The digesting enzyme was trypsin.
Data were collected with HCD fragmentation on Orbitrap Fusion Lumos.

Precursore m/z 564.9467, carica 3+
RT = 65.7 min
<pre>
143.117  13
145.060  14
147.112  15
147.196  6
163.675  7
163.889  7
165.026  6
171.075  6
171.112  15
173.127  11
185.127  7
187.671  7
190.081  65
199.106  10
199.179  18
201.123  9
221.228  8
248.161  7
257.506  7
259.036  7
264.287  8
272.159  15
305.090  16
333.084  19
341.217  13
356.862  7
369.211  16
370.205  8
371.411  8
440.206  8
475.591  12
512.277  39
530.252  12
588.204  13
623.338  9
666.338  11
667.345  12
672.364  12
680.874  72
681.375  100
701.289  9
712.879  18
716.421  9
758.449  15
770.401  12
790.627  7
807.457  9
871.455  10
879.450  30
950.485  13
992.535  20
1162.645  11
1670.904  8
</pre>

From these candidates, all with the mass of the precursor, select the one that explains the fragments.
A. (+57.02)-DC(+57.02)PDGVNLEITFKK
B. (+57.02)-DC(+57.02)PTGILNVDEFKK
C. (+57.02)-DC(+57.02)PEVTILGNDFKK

It is B, (+57.02)-DC(+57.02)PTGILNVDEFKK. Per candidate, the matched b and y ions number 3 for A, 9 for B and 3 for C.

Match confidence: highly likely, 85%
Close rivals: D(+57.02)C(+57.02)PTGILNVDEFKK (less likely, 5%)
Fragment assignments (best match): a1 (145.060), y1 (147.112), int TGI (272.159), a2 (305.090), b2 (333.084), int ILN (341.217), int PTGI (369.211), b5 (588.204), y11-18^2 (623.338), y5 (666.338), y12-17^2 (672.364), y12^2 (680.874), y12^2 13C (681.375), b6 (701.289), y7 (879.450), y8 (992.535), y10 (1162.645)